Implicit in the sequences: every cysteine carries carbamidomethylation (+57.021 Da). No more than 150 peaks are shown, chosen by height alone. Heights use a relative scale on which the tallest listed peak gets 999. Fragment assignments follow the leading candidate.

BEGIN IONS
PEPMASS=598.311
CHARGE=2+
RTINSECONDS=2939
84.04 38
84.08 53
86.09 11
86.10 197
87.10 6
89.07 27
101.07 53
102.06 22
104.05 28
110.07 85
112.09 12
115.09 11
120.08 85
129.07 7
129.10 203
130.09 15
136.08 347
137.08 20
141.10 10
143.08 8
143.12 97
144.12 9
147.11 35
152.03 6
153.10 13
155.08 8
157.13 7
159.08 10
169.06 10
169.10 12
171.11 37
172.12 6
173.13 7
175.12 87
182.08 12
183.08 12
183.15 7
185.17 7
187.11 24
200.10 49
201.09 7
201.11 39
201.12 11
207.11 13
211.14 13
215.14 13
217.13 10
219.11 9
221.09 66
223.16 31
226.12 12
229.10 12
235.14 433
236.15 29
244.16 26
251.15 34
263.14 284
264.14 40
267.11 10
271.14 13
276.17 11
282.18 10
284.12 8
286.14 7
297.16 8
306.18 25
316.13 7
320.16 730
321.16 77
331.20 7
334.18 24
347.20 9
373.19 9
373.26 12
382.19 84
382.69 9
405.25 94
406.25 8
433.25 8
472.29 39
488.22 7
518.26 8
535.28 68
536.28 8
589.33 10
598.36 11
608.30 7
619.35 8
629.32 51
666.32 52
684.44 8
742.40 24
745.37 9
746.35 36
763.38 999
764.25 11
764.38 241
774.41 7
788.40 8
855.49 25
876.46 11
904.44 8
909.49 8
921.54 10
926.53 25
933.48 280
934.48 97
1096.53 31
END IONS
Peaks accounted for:
y1 +R: 175.12
y2 +T: 276.17
y3 +A: 347.20
y5 +ST: 535.28
y6 +M: 666.32
y7 +P: 763.38
y7^2+: 382.19
y8 +L: 876.46
y9 +G: 933.48
y10 +Y: 1096.53
b2 +VY: 263.14
b3 +G: 320.16
b4 +L: 433.25
y5-NH3: 518.26
y7-H2O: 745.37
y7-NH3: 746.35
y7-H2O^2+: 373.19
a2: 235.14
a4: 405.25
internal-GL-CO: 143.12
internal-GL: 171.11
internal-LP-CO: 183.15
internal-PM-CO: 201.11
internal-LP: 211.14
internal-YG: 221.09
internal-PM: 229.10
internal-PMS: 316.13
internal-YGL: 334.18
internal-PMSTA: 488.22
imm. L/I: 86.10
imm. M: 104.05
imm. R-NH3: 112.09
imm. Y: 136.08
imm. L/I isotope: 87.10
imm. Y isotope: 137.08
internal-GL-CO isotope: 144.12
internal-GL isotope: 172.12
a2 isotope: 236.15
b2 isotope: 264.14
b3 isotope: 321.16
y7^2+ isotope: 382.69
a4 isotope: 406.25
y5 isotope: 536.28
y7 isotope: 764.38
y9 isotope: 934.48
First choice: VYGLPMSTATR
Chance of being right: 0.99
PTMs: none | Explained intensity: 77% | Cleavages seen: 9 of 10 | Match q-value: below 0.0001 | From protein: glutathione transferase (MXAN_1427, Q1DCD9) | Location: 3-13 | Protein's organism: Myxococcus xanthus

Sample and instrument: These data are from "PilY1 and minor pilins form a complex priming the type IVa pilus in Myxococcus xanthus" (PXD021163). The sample was taken from Myxococcus xanthus DK 1622. The proteins had been digested by trypsin. MS used: Q Exactive.